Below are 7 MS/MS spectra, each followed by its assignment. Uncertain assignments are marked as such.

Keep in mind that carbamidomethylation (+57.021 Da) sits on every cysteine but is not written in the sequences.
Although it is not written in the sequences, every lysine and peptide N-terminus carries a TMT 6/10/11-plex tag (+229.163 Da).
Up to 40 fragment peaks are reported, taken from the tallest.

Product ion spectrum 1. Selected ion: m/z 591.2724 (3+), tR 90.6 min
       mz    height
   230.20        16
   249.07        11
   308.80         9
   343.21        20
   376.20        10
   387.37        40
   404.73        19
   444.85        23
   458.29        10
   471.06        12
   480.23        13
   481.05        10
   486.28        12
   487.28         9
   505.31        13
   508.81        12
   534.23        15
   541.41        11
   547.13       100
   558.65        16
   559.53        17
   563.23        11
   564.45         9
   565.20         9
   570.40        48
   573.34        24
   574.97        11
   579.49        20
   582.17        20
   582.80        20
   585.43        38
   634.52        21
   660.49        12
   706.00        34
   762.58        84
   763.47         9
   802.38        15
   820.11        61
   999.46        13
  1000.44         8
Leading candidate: HGGYEN(deam)AVHSGALDD
Reliability: 98%
Mass error: -3.3 ppm; Protein: T-complex protein 1 subunit alpha (Tcp1, P28480)
Peak identities:
- 249.07: y2
- 387.37: b5++
- 444.85: b6++
- 471.06: b12+++ or b7-H2O++
- 480.23: b7++
- 508.81: b13+++
- 547.13: b14+++
- 565.20: y11++
- 585.43: precursor-H2O+++
- 706.00: b12++
- 762.58: b13++
- 820.11: b14++
- 999.46: y10
- 1000.44: y10 isotope

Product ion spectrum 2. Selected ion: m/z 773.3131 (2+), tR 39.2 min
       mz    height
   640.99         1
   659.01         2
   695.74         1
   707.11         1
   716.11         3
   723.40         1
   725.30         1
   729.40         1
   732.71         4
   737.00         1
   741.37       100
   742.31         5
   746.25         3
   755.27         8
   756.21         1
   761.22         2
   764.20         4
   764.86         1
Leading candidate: NM(ox)GQCCCAGSR
Reliability: 60%
Close rivals: something unlisted (40%)
Peak identities: no assignments

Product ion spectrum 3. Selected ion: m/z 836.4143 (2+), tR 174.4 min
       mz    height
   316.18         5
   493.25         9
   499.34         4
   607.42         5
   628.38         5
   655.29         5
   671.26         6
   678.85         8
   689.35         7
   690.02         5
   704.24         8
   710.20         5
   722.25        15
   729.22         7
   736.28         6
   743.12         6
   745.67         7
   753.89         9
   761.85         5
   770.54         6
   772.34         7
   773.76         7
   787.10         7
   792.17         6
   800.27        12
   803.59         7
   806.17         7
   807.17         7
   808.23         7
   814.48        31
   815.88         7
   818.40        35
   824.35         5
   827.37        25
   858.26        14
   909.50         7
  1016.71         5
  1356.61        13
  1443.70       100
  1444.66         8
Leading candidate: GLVEDAPDGSDASPL
Reliability: 90%
Mass error: -3.7 ppm; Protein: Microtubule-actin cross-linking factor 1 (Macf1, D3ZHV2)
Peak identities:
- 316.18: y3
- 499.34: b3
- 814.48: b6
- 827.37: precursor-H2O++
- 858.26: y9
- 1356.61: b12
- 1443.70: b13
- 1444.66: b13 isotope

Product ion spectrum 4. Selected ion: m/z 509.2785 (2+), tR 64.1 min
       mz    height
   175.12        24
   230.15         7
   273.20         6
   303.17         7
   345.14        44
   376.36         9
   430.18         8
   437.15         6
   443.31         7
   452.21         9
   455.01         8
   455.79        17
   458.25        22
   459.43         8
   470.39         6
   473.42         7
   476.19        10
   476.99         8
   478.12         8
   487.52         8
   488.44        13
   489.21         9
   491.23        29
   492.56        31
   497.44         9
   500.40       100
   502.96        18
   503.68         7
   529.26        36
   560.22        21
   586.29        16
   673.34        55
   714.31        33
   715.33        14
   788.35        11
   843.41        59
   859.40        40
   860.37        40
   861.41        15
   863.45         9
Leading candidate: DIAGQER
Reliability: 98%
Mass error: -2.9 ppm
Peak identities:
- 175.12: y1
- 345.14: b1
- 430.18: a2
- 458.25: b2
- 459.43: b2 isotope
- 489.21: y4
- 500.40: precursor-H2O++
- 529.26: b3
- 560.22: y5
- 586.29: b4
- 673.34: y6
- 714.31: b5
- 715.33: b5 isotope
- 843.41: b6

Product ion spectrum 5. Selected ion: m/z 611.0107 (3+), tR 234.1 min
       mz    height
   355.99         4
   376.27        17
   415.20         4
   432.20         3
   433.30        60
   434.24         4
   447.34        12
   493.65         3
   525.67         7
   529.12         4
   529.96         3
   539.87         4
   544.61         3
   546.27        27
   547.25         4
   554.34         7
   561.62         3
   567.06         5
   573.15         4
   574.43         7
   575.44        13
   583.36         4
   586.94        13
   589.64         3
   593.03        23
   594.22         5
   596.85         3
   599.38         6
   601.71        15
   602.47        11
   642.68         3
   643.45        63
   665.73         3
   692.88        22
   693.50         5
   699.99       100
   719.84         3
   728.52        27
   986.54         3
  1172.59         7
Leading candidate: M(ox)WFYIGEIIGK
Reliability: 85%
Close rivals: M(ox)WFYIGEILGK (10%)
Mass error: -2.9 ppm
Peak identities (first sequence):
- 376.27: y1
- 433.30: y2
- 434.24: y2 isotope
- 546.27: y3
- 547.25: y3 isotope
- 561.62: y8++
- 586.94: b7++
- 643.45: b8++
- 699.99: b9++
- 986.54: b5
- 1172.59: b7

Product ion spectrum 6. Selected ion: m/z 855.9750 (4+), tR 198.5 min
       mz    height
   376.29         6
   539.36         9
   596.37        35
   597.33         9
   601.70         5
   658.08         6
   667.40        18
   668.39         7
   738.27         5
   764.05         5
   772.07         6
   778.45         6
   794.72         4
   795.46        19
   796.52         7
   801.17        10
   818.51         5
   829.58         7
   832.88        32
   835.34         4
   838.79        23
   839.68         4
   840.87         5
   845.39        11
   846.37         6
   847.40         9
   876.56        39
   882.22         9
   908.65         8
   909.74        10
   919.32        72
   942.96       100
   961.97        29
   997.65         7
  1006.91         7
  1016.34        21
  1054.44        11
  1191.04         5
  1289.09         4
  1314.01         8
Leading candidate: SDYIHPVCLPDKQTVTSLLQAGYK
Reliability: 99%
Mass error: -0.7 ppm; Protein: Prothrombin (F2, P18292)
Peak identities:
- 376.29: y1
- 539.36: y2
- 596.37: y3
- 597.33: y3 isotope
- 658.08: b9++
- 667.40: y4
- 668.39: y4 isotope
- 764.05: b11++
- 778.45: y5-NH3
- 795.46: y5
- 796.52: y5 isotope
- 801.17: b17+++
- 838.79: b18+++
- 845.39: b5
- 846.37: b5 isotope
- 876.56: b19+++
- 908.65: y6
- 919.32: b20+++
- 961.97: b22+++
- 1054.44: y15++
- 1314.01: b19++

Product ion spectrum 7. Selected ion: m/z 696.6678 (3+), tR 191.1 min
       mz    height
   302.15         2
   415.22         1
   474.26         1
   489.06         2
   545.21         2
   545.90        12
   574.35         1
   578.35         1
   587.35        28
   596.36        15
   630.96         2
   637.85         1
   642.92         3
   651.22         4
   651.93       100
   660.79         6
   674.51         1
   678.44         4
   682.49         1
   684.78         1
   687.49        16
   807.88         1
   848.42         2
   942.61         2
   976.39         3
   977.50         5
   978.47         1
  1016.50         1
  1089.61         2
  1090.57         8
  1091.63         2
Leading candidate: ETEGQLEDPVTGEPATW
Reliability: 60%
Close rivals: something unlisted (40%)
Peak identities: no assignments

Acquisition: Species sampled: Rattus norvegicus. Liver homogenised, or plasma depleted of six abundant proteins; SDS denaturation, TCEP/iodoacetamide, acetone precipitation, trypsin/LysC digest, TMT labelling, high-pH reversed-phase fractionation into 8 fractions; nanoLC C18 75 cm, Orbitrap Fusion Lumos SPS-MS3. The sample: strain: Han Wistar (RjHan:WI); time: 12 weeks on diet; diet: CDAA and CSAA animals mixed in one TMT plex. Proteolysis was carried out with trypsin. Which instrument and fragmentation? Orbitrap Fusion Lumos and CID. Fragment m/z values are accurate only to about 0.5.